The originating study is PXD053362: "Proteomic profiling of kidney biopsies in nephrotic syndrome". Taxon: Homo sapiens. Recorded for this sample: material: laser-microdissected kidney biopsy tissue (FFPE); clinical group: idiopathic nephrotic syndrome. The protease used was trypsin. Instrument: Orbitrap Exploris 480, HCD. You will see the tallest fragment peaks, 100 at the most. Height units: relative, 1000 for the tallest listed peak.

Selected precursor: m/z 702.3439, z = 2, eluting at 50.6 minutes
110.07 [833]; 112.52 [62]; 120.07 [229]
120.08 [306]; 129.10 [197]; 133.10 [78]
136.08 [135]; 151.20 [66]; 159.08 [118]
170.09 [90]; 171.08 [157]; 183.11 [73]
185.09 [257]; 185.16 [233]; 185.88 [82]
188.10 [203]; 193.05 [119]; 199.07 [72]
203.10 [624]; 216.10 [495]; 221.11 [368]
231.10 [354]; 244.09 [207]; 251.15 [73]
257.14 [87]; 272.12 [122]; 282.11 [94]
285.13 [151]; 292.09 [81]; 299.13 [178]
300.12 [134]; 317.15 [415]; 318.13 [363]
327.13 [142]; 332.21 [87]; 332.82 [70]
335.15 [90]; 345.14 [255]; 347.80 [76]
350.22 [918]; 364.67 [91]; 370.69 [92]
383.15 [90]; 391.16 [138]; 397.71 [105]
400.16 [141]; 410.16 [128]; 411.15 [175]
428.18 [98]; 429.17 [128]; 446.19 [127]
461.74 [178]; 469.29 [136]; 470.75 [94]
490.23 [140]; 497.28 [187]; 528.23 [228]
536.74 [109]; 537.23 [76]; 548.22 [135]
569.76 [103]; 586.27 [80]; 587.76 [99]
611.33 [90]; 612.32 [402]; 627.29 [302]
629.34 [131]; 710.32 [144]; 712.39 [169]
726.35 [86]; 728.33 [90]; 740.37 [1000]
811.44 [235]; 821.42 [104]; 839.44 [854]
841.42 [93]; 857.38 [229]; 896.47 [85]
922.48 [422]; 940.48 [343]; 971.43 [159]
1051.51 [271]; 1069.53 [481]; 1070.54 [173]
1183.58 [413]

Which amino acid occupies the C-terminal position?
It is threonine (T).

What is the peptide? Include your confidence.
VLHFDQVTENTT (0.99)

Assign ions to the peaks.
110.07 [Imm-H], 120.07 [y1], 120.08 [Imm-F], 185.16 [a2], 188.10 [internal NT-CO], 203.10 [y2-H2O], 216.10 [internal NT], 221.11 [y2], 231.10 [internal TE], 244.09 [internal DQ], 251.15 [internal LH], 257.14 [internal HF-CO], 285.13 [internal HF], 317.15 [y3-H2O], 318.13 [y3-NH3], 327.13 [internal TEN-H2O], 332.21 [b3-H2O], 335.15 [y3], 345.14 [internal TEN], 350.22 [b3], 370.69 [b6++], 391.16 [internal FDQ], 400.16 [internal HFD], 446.19 [y4-H2O], 461.74 [b8-H2O++], 469.29 [a4], 470.75 [b8++], 490.23 [internal FDQV], 497.28 [b4], 548.22 [y5-NH3], 587.76 [y10-NH3++], 612.32 [b5], 740.37 [b6], 839.44 [b7], 922.48 [b8-H2O], 940.48 [b8], 1051.51 [b9-H2O], 1069.53 [b9], 1183.58 [b10]